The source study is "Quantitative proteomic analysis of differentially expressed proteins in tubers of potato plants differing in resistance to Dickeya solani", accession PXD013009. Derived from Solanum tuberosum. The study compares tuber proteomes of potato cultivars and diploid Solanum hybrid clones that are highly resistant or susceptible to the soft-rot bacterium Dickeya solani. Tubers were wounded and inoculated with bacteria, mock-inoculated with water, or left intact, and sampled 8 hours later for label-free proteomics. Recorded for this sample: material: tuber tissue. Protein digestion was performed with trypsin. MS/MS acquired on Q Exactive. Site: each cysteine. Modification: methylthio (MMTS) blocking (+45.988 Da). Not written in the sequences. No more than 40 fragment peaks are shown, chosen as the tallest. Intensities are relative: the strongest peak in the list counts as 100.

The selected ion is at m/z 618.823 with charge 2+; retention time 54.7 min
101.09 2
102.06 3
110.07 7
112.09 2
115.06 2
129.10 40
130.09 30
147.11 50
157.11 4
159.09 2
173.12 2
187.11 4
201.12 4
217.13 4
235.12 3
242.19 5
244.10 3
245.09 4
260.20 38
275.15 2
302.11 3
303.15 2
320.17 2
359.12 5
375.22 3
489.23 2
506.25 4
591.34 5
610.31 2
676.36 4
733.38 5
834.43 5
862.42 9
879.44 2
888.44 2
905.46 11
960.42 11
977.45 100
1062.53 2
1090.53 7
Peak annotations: 977.45 -> b8; 147.11 -> y1; 129.10 -> y1-H2O; 260.20 -> y2; 130.09 -> y1-NH3; 960.42 -> b8-NH3; 862.42 -> b7; 1090.53 -> b9; 359.12 -> internal GGED; 733.38 -> b6; 242.19 -> y2-H2O; 834.43 -> a7; 506.25 -> b3; 676.36 -> b5; 102.06 -> immonium E; 375.22 -> y3; 112.09 -> immonium R-NH3; 610.31 -> precursor-NH3++; 1062.53 -> y9-H2O; 159.09 -> immonium W; 489.23 -> b8++; 320.17 -> b2
Candidates: {"RYWIGGEDIK": "high"}
Modifications: none | Elemental formula: C57H85N15O16 | Calculated mass: 1235.6299 Da | Bond coverage: 7 of 9 | Residues whose order the peaks leave open: R1-Y2, I4-G5